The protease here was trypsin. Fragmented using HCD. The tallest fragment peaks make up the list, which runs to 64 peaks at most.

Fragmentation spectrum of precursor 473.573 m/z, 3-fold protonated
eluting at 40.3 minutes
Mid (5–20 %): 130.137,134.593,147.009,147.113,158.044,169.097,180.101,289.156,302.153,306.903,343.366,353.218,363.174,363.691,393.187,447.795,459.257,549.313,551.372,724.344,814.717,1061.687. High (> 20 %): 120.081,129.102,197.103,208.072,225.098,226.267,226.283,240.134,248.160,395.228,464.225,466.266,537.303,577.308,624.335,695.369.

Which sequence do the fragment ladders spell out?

The precursor is at m/z 473.573, its charge is 3+, and its neutral mass is 1417.697 Da.

From a start of water plus a proton (19.018), the y ions read from the C-terminal end:
y1 147.113: +128.095 = K
y2 248.160: +101.047 = T
y3 395.228: +147.068 = F
y4 466.266: +71.038 = A
y5 537.303: +71.037 = A
y6 624.335: +87.032 = S
y7 695.369: +71.034 = A
Subtract the last y ion from the whole peptide (MH+): 723.34 = a gap (residues unknown)

Here is the b series, read from the N-terminus and starting from a proton (1.007):
b2 225.098: +224.091 = a gap, perhaps H + S
b4 393.187: +168.089 = a gap, perhaps A + P
b5 464.225: +71.038 = A
b6 577.308: +113.083 = L/I
b7 724.344: +147.036 = M(+15.99)

These steps get as far as [224.091 Da][168.089 Da]ALM(ox)ASAAFTK, leaving the gaps open. Mass does not tell L from I, so L stands for either.

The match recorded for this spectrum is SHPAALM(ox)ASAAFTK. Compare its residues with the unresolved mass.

224.091: SH, 224.091 by calculation
168.089: PA, 168.090 by calculation
Whole peptide: calculated 1417.702 Da, measured 1417.697.

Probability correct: 99%
What each peak is:
  147.11 y1
  248.16 y2
  395.23 y3
  466.27 y4
  537.30 y5
  624.34 y6
  695.37 y7
  225.10 b2
  393.19 b4
  464.23 b5
  577.31 b6
  289.16 b6 2+
  724.34 b7
  129.10 y1-H2O
  197.10 a2
  549.31 a6
  169.10 internal PA
  240.13 internal PAA
  353.22 internal PAAL
  120.08 imm. F